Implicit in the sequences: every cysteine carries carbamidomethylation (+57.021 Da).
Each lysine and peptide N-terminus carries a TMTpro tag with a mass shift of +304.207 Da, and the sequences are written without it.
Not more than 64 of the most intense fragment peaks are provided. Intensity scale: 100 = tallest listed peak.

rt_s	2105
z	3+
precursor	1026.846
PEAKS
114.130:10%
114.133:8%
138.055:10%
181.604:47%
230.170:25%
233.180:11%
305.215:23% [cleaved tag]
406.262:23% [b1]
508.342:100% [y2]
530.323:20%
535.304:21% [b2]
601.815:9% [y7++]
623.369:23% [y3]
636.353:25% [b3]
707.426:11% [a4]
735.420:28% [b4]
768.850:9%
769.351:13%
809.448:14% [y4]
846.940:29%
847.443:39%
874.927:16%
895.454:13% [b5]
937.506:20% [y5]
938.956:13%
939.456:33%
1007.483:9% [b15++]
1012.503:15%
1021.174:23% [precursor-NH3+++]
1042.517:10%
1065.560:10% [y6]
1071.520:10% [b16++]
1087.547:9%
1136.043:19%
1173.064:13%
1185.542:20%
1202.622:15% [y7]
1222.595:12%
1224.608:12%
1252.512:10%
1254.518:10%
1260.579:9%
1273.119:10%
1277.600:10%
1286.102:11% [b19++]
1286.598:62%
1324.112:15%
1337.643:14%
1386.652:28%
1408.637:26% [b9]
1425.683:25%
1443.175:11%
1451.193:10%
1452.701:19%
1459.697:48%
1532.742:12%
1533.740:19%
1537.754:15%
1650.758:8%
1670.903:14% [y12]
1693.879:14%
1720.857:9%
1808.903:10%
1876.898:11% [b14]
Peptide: TETVCTFQDGALVQHQQWDGK + a sodium ion in place of a proton (+21.982 Da) (site open), 0.90
Observed mass: 3077.516 Da

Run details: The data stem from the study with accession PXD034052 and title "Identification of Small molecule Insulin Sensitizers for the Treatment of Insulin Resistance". The sample comes from Mus musculus. Sample conditions: multiplex: pooled TMTpro-16plex channels of mixed experimental conditions. The digesting enzyme was trypsin. MS2 spectra: HCD, acquired on Orbitrap Eclipse.